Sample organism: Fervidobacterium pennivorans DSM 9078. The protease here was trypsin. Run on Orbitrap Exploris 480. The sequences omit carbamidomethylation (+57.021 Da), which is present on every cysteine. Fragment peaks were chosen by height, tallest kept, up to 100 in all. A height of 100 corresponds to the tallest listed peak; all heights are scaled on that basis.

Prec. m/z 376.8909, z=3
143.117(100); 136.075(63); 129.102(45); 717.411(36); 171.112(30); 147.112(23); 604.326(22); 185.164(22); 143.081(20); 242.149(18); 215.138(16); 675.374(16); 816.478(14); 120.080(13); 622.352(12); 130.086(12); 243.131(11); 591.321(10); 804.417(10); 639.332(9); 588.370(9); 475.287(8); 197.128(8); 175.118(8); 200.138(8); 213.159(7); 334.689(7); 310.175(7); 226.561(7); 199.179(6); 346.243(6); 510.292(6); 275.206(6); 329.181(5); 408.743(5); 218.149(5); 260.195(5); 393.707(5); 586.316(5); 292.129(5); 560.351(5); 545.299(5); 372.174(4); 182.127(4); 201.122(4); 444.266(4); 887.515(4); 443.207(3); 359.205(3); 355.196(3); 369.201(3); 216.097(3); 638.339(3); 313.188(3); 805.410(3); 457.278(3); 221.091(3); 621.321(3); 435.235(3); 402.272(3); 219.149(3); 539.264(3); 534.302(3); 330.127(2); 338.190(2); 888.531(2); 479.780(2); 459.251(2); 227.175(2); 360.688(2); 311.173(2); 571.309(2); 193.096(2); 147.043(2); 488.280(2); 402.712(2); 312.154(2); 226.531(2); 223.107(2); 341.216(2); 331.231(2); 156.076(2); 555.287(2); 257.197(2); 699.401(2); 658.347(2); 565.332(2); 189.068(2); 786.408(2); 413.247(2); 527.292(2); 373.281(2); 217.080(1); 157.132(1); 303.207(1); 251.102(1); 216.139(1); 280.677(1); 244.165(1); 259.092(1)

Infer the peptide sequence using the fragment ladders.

Precursor m/z = 376.8909, charge = 3+, neutral mass = 1127.651 Da.

y ions in order from the C-terminus, measured from water plus a proton (19.018):
y1 147.112: +128.094 = K
y2 275.206: +128.094 = K
y3 346.243: +71.037 = A
y4 475.287: +129.044 = E
y5 604.326: +129.039 = E
y6 717.411: +113.085 = L/I
y7 816.478: +99.067 = V
y8 887.515: +71.037 = A
Intact peptide (MH+) less the final y ion: 241.14 = a gap that fits L/I + Q (order open)

b series, read from the N-terminus, starting from a proton (1.007):
b2 171.112: +170.105 = a gap that fits A + V, or G + L/I (order open)
b3 242.149: +71.037 = A
b4 313.188: +71.039 = A

Reading, N- to C-terminus: [170.105]AAVLEEAKK (unresolved stretches are given as masses). Each L may be isoleucine.

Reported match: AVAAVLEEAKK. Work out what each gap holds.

Gap 170.105 -> AV (170.106)
Total: 1127.655 Da calculated, 1127.651 Da from the precursor.

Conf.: confident
Peak labels: 147.112 = y1; 275.206 = y2; 346.243 = y3; 475.287 = y4; 604.326 = y5; 717.411 = y6; 359.205 = y6++; 816.478 = y7; 408.743 = y7++; 887.515 = y8; 444.266 = y8++; 479.780 = y9++; 171.112 = b2; 242.149 = b3; 313.188 = b4; 129.102 = y1-H2O; 130.086 = y1-NH3; 257.197 = y2-H2O; 457.278 = y4-H2O; 586.316 = y5-H2O; 699.401 = y6-H2O; 143.117 = a2; 311.173 = internal EAK-H2O; 329.181 = internal EAK; 330.127 = internal EEA; 341.216 = internal VAAV; 372.174 = internal LEE